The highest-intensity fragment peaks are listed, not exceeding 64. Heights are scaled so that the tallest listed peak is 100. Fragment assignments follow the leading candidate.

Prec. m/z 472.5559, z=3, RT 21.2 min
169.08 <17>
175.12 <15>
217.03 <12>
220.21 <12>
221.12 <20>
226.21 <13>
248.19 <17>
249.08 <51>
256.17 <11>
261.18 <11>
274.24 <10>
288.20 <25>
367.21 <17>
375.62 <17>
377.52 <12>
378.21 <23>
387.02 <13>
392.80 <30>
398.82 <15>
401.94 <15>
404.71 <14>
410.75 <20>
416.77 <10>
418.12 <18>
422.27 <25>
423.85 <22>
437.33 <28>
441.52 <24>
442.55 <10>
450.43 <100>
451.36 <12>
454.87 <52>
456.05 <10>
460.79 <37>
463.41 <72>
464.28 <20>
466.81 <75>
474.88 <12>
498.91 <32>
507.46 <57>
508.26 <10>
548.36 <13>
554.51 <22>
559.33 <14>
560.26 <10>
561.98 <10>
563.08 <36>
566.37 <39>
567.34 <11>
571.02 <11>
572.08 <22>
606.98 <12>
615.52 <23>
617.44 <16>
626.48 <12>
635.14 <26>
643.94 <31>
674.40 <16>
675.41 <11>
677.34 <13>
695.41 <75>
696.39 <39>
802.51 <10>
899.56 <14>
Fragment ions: 422.27 -> y3+; 559.33 -> y4+; 674.40 -> y5+; 802.51 -> y6+; 401.94 -> y6++; 899.56 -> y7+; 450.43 -> y7++; 507.46 -> y8++; 572.08 -> y9++; 615.52 -> y10++; 643.94 -> y11++; 274.24 -> b3+; 169.08 -> b2-H2O+; 256.17 -> b3-H2O+; 466.81 -> prec-H2O+++
Assignment: EGSENPKDHFQK (prob. 99%)
Mods: none; Chemical formula: C60H90N18O22; Error: -1.3 ppm; Share of listed intensity explained: 29%; Cleavages seen: 9 of 11; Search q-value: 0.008; Measured neutral mass: 1414.646 Da; Order not fixed by the main ion series: F10-K12

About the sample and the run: Sample details: organism: enrichment culture (Acetobacterium wieringae and Comamonas sp.); material: cells; medium: H2/bicarbonate minimal medium; treatment: no isoprene; time: 10 days. Enzyme: trypsin. Note that the data were acquired on Orbitrap Fusion Lumos with HCD fragmentation. Fragment m/z values are accurate only to about 0.5.